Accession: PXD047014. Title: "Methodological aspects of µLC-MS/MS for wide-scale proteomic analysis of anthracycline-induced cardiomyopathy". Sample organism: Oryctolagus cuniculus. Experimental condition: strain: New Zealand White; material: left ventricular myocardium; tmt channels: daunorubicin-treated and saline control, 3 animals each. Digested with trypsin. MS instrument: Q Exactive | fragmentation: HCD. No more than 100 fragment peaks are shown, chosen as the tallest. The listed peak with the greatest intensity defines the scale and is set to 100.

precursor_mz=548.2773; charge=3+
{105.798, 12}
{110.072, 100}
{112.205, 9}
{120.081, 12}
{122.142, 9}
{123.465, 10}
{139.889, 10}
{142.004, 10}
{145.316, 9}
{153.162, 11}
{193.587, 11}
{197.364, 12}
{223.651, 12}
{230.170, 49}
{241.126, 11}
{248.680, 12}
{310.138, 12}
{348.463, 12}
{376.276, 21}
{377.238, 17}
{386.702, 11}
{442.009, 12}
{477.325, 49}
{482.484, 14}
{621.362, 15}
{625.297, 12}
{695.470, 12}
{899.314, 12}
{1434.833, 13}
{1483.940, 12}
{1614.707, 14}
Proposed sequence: [TMT6plex]-FPFC[Methylthio]DGSHTK[TMT6plex] (probable, 90%)
Calculated mass: 1641.8049 Da
Precursor error: +3.1 ppm
Backbone bonds with an ion: 4 of 9
Protein: CDGSH iron sulfur domain 1 (CISD1, G1SIP6)
Organism: Oryctolagus cuniculus
Residues whose order the peaks leave open: P2-F3, C4-H8
Explained peaks: 110.072 immonium H | 120.081 immonium F | 230.170 whole tag | 376.276 y1 | 377.238 b1 | 477.325 y2 | 621.362 b3